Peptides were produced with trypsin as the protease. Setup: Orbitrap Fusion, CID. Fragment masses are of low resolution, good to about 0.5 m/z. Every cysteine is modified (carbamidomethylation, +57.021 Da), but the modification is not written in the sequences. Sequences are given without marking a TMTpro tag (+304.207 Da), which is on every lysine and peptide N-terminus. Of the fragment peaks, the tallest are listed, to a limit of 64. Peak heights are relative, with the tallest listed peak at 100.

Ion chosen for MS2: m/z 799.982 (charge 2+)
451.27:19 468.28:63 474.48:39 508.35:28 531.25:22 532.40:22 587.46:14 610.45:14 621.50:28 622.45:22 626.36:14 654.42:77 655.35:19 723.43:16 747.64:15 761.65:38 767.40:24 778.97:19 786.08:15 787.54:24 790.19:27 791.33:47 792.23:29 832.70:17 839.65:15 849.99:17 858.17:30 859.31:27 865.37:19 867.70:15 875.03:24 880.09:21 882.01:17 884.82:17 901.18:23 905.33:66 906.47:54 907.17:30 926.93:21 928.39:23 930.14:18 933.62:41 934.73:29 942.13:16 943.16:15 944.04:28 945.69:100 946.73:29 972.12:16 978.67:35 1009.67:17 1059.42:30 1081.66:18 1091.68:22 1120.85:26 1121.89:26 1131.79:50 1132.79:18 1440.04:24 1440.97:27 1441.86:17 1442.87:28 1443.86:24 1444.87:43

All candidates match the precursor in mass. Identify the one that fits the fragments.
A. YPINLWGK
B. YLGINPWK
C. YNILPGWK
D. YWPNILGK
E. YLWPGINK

The answer is D, YWPNILGK.

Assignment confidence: 98%
Peak identities:
- 451.27: y1
- 508.35: y2
- 621.50: y3
- 945.69: y6
- 1131.79: y7
- 468.28: b1
- 654.42: b2
- 865.37: b4
- 978.67: b5
- 1091.68: b6
- 626.36: a2
- 723.43: a3
- 791.33: prec-H2O++
- 655.35: b2 isotope
- 946.73: y6 isotope
- 1132.79: y7 isotope